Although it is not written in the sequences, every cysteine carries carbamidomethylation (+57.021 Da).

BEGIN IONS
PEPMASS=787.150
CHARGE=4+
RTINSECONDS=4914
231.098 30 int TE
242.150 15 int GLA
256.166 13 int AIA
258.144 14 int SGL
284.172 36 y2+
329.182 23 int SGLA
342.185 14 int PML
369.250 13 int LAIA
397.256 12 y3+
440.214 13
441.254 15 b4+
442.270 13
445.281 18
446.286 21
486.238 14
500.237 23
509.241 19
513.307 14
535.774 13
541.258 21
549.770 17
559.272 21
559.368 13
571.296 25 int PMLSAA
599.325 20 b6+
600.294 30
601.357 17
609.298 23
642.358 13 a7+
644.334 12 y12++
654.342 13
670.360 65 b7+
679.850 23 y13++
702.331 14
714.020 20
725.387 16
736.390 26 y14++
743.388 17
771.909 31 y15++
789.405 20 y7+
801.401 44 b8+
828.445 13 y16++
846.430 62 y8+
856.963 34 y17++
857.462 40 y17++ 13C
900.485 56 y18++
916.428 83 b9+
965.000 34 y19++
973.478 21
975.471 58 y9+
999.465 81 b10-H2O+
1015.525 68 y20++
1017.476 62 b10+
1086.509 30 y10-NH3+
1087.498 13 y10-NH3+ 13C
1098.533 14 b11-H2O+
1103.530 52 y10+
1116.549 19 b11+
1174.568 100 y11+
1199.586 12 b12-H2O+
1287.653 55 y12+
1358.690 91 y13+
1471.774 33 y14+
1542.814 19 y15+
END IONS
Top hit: VPMLSAAMDTVTESGLAIALAQEGGMGFIHK (98%)
PTMs: none
Formula: C137H225N35O43S3
Calculated mass: 3144.5658 Da
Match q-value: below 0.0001
Organism: Photorhabdus laumondii

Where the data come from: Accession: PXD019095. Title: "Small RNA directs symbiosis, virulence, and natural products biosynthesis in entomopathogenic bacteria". The sample originates from Photorhabdus laumondii. Protein digestion was performed with trypsin. Mass spectrometer used: Q Exactive.